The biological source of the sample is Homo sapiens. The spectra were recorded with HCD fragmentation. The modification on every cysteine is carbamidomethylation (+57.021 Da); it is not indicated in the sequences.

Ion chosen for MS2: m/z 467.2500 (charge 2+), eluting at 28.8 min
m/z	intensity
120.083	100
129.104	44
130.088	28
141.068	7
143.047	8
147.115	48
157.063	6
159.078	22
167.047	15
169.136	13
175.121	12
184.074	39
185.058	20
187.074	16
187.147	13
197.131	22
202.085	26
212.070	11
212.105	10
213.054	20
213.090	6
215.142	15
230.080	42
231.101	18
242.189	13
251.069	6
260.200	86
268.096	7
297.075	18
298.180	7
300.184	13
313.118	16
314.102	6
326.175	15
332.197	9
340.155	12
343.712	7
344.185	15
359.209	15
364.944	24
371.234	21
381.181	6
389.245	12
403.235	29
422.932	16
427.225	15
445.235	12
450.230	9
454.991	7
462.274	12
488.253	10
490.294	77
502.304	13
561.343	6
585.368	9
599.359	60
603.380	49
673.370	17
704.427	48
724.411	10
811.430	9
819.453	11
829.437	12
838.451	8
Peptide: NDTLTEIK, probability 99%
Formula: C39H68N10O16; Intensity explained: 47%; Source protein: Tropomodulin-2 (TMOD2, Q9NZR1); Neutral mass: 932.485 Da
Fragment annotation: y1-H2O at 129.104; y1-NH3 at 130.088; y1 at 147.115; a2 at 202.085; b2-H2O at 212.070; b2-NH3 at 213.054; b2 at 230.080; y2-H2O at 242.189; y2 at 260.200; b3-H2O at 313.118; b3-NH3 at 314.102; LTE-H2O internal at 326.175; y6-H2O++ at 343.712; LTE internal at 344.185; y3-H2O at 371.234; y3 at 389.245; TLTE internal at 445.235; y4 at 490.294; y5-H2O at 585.368; y5 at 603.380; y6 at 704.427; y7 at 819.453